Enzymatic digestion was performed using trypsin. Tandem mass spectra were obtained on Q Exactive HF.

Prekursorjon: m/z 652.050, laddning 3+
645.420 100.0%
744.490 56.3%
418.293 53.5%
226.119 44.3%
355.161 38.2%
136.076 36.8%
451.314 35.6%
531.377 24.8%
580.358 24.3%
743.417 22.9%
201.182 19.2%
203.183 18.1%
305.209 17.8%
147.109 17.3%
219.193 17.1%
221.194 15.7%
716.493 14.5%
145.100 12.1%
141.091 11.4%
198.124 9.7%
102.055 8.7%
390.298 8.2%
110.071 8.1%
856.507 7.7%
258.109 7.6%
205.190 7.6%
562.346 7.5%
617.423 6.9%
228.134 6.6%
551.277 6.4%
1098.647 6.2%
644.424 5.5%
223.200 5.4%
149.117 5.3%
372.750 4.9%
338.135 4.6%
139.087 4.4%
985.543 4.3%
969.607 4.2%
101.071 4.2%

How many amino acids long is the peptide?
Length: 11 residues.

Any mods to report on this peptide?
Yes, the peptide is modified: an iTRAQ 8-plex tag on the N-terminus and an iTRAQ 8-plex tag on K11.

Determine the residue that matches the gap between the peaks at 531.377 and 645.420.
The spacing of 114.043 matches asparagine (N), whose residue mass is 114.043.

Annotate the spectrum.
| m/z | ion |
|---|---|
| 451.314 | y1 +K(itraq8) |
| 580.358 | y2 +E |
| 743.417 | y3 +Y |
| 856.507 | y4 +L |
| 985.543 | y5 +E |
| 418.293 | b1 +(itraq8)-I |
| 531.377 | b2 +L |
| 645.420 | b3 +N |
| 744.490 | b4 +V |
| 969.607 | b6 +PQ |
| 1098.647 | b7 +E |
| 562.346 | y2-H2O |
| 390.298 | a1 |
| 617.423 | a3 |
| 716.493 | a4 |
| 198.124 | internal-PQ-CO |
| 226.119 | internal-PQ |
| 228.134 | internal-LN |
| 258.109 | internal-QE |
| 355.161 | internal-PQE |
| 101.071 | immonium Q |
| 102.055 | immonium E |
| 136.076 | immonium Y |
| 305.209 | tag ion |

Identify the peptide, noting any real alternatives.
(itraq8)-ILNVPQELYEK(itraq8) - 99%

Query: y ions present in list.
y1, y2, y3, y4 and y5.

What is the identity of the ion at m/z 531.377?
At m/z 531.377: b2, corresponding to the first 2 residues (IL), charge 1+.